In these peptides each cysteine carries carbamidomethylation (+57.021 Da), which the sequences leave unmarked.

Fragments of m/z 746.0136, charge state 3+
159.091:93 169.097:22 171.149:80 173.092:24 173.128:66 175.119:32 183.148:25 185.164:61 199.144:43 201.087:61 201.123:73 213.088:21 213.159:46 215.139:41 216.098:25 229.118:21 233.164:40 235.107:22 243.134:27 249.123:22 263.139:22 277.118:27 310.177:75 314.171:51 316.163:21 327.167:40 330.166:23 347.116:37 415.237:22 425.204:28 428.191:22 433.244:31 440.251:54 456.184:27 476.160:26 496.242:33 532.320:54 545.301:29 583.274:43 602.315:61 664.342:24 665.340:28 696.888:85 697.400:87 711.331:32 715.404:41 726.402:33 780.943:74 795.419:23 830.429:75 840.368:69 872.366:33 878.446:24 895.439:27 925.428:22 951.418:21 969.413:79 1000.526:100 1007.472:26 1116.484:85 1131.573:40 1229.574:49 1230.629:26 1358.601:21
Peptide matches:
1. VVSFVCWELFEEQSADYK - 0.99
Chemical formula: C103H146N22O32S
Precursor mass error: -0.2 ppm
Explained intensity: 34%
Cleavages seen: 13 of 17
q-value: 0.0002
Observed mass: 2235.019 Da
Labelled peaks:
310.177	y2+
425.204	y3+
496.242	y4+
583.274	y5+
711.331	y6+
840.368	y7+
969.413	y8+
1116.484	y9+
1229.574	y10+
1358.601	y11+
199.144	b2+
433.244	b4+
532.320	b5+
1007.472	b8+
951.418	y8-H2O+
415.237	b4-H2O+
171.149	a2+
476.160	internal CWE
159.091	imm W

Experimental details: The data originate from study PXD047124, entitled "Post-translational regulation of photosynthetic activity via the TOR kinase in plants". The sample was prepared from Nicotiana benthamiana. Conditions of this sample: material: leaf; treatment: biotin labelling; time: 30 min; extract: streptavidin enrichment of biotinylated proteins. Proteolysis: trypsin. Precursors were fragmented using HCD; instrument: Q Exactive.